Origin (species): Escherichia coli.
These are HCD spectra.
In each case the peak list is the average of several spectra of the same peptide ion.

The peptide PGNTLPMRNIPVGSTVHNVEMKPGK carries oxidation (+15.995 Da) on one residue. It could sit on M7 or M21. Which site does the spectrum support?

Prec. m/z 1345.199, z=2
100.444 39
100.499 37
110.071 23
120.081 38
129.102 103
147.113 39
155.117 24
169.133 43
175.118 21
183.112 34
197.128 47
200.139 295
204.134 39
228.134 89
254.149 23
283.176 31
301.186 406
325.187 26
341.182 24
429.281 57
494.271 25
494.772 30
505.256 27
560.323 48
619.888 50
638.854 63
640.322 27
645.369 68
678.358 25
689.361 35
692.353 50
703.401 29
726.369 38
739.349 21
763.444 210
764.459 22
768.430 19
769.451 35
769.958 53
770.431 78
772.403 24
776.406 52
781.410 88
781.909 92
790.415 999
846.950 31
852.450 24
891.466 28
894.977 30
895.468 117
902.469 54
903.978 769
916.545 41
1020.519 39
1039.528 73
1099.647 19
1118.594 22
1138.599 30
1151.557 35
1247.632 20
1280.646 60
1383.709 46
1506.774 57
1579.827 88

Localization to M7 is in line with y15^2+ at 790.415, y17^2+ at 903.978 and y15 at 1579.827; localization to M21 is not. It is on M7, making the peptide PGNTLPM(ox)RNIPVGSTVHNVEMKPGK.

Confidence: fairly confident, 95%
What each peak is: y1 (147.113), y2 (204.134), y3 (301.186), y4 (429.281), y5 (560.323), y6 (689.361), y8 (902.469), y9 (1039.528), y10 (1138.599), y13 (1383.709), y13^2+ (692.353), y15 (1579.827), y15^2+ (790.415), y16^2+ (846.950), y17^2+ (903.978), b15^2+ (776.406), y1-H2O (129.102), y3-H2O (283.176), y7-H2O (770.431), y15-H2O^2+ (781.410), y15-NH3^2+ (781.909), y17-H2O^2+ (894.977), y17-NH3^2+ (895.468), internal PV-CO (169.133), internal PV (197.128), internal NI-CO (200.139), internal NI (228.134), internal PVG (254.149), internal NIP (325.187), internal PVGS (341.182), imm. H (110.071)